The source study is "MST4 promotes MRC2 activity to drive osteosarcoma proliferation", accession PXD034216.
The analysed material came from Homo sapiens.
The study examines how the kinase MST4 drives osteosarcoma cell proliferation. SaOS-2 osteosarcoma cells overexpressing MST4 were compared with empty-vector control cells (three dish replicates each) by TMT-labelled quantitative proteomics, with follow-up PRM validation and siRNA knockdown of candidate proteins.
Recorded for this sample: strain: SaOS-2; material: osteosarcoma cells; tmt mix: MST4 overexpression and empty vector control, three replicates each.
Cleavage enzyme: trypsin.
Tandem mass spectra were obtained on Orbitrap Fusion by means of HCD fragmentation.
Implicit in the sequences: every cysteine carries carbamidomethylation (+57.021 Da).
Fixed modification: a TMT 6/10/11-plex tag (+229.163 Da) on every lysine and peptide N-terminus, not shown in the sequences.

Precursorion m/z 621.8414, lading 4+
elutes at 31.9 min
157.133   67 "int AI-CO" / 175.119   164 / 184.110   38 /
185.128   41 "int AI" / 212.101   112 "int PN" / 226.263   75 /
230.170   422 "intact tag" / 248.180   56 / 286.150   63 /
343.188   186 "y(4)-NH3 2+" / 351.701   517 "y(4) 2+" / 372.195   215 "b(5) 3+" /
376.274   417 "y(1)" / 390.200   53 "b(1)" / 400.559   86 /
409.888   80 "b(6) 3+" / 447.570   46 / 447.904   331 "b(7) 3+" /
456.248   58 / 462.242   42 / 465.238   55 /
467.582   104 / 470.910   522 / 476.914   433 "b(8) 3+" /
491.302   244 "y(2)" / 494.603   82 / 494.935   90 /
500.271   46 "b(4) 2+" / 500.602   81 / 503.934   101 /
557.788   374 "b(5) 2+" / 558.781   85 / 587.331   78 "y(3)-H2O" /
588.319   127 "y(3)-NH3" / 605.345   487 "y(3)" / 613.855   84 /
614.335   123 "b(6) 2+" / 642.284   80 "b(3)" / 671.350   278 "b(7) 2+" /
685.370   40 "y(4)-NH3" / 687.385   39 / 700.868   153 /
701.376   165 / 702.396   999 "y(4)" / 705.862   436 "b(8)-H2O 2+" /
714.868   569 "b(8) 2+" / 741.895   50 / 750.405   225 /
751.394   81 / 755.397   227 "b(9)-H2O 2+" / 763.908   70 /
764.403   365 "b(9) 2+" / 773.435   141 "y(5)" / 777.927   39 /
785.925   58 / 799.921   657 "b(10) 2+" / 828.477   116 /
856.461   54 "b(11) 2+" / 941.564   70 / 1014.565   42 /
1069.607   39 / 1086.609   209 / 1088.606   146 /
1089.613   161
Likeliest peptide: CHDKDINSVAIAPNDK (prob. 0.99)
Theoretical neutral mass: 2483.3411 Da; Share of listed intensity explained: 70%; Backbone bonds with an ion: 14 of 15; Precursor neutral mass: 2483.336 Da